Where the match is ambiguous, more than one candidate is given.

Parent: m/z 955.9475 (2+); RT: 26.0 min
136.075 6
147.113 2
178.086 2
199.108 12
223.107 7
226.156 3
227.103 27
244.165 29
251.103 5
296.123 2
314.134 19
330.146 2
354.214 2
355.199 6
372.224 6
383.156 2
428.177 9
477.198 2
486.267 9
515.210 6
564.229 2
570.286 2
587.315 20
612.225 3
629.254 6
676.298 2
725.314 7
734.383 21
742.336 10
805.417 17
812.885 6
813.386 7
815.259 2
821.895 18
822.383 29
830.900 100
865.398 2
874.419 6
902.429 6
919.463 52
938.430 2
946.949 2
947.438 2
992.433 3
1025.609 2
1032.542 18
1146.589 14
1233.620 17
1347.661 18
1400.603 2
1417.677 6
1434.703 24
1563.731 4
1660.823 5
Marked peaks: [(147.11, "y1 +K"), (244.17, "y2 +P"), (372.22, "y3 +Q"), (486.27, "y4 +N"), (587.32, "y5 +T"), (734.38, "y6 +F"), (805.42, "y7 +A"), (919.46, "y8 +N"), (1032.54, "y9 +I"), (1146.59, "y10 +N"), (1233.62, "y11 +S"), (1347.66, "y12 +N"), (1434.70, "y13 +S"), (1563.73, "y14 +E"), (830.90, "y15^2 +P"), (874.42, "y16^2 +S"), (251.10, "b2 +YS"), (477.20, "b4 +PE"), (564.23, "b5 +S"), (992.43, "b9"), (226.16, "y2-18"), (354.21, "y3-18"), (355.20, "y3-17"), (570.29, "y5-17"), (902.43, "y8-17"), (1417.68, "y13-17"), (821.90, "y15-18^2"), (822.38, "y15-17^2"), (330.15, "b3-18"), (223.11, "a2"), (946.95, "p-18^2"), (947.44, "p-17^2"), (199.11, "internal PE-28"), (227.10, "internal PE"), (296.12, "internal SPE-18"), (314.13, "internal SPE"), (428.18, "internal PESN"), (515.21, "internal PESNS"), (629.25, "internal PESNSN"), (136.08, "immonium Y")]
Sequence: YSPESNSNINAFTNQPK - 99%
Chemical formula: C82H123N23O30; Monoisotopic mass: 1909.8806 Da; Precursor mass error: -0.1 ppm; Share of listed intensity explained: 91%; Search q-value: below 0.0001; Protein's organism: Nezara viridula; Precursor neutral mass: 1909.880 Da

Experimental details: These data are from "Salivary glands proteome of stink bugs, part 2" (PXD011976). Derived from Nezara viridula. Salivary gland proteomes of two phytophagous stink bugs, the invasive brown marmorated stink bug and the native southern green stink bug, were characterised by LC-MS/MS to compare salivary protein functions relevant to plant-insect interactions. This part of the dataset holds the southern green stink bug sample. The proteins had been digested by trypsin. The experiment used Q Exactive Plus as its mass spectrometer.